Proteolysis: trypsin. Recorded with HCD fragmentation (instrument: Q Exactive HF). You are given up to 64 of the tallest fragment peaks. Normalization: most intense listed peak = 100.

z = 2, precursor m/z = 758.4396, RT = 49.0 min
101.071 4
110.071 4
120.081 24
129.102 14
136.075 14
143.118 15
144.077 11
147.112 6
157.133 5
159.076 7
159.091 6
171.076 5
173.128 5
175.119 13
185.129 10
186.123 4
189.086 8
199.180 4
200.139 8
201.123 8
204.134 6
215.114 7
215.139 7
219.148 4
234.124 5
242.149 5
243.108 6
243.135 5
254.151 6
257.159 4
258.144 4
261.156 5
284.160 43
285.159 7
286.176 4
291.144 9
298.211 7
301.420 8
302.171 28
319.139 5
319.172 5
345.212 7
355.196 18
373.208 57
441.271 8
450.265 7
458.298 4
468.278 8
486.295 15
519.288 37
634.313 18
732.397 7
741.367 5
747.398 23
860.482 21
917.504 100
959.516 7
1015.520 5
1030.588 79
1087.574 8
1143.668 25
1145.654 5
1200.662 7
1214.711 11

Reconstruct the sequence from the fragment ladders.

The precursor ion (m/z 758.4396, charge 2+) has a neutral mass of 1514.865 Da.

The y ladder begins at 19.018 (water plus a proton) and is read from the C-terminus:
y1 175.119: +156.101 = R
y3 319.172: +144.053 = a gap (could be G + S, in either order)
y5 519.288: +200.116 = a gap (could be L/I + S, or T + V, in either order)
y6 634.313: +115.025 = D
y7 747.398: +113.085 = L/I
y8 860.482: +113.084 = L/I
y9 917.504: +57.022 = G
y10 1030.588: +113.084 = L/I
y11 1143.668: +113.080 = L/I
y12 1214.711: +71.043 = A
Remaining mass between the last y ion and MH+: 301.16 = unidentified residues

The b-ion series, read from the N-terminus, with a start of 1.007 (one proton):
b2 189.086: +188.079 = a gap (could be G + M, or S + T, in either order)
b3 302.171: +113.085 = L/I
b4 373.208: +71.037 = A
b5 486.295: +113.087 = L/I

The steps fix (188.079 Da)LALLGLLD(200.116 Da)(144.053 Da)R, where a mass stands for residues that they leave open. Each L may be isoleucine.

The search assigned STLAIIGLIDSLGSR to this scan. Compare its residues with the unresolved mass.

The gap of 188.079 is ST, calculated 188.080.
The gap of 200.116 is SL, calculated 200.116.
The gap of 144.053 is GS, calculated 144.053.
Peptide mass: 1514.867 Da (calculated).

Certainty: 0.99
Interpreted peaks: {"y9+": 917.504, "y10+": 1030.588, "b4+": 373.208, "b3-H2O+": 284.160, "y5+": 519.288, "b3+": 302.171, "y11+": 1143.668, "y7+": 747.398, "y8+": 860.482, "b4-H2O+": 355.196, "y6+": 634.313, "b5+": 486.295, "y1+": 175.119, "y12+": 1214.711, "int. LA": 185.129, "b5-H2O+": 468.278, "b2+": 189.086, "int. SL": 201.123, "int. LAI": 298.211, "int. TL": 215.139, "a4+": 345.212, "y3+": 319.172, "int. SL-CO": 173.128, "int. LA-CO": 157.133, "b2-H2O+": 171.076, "int. SLG": 258.144, "a5+": 458.298, "int. TLA": 286.176}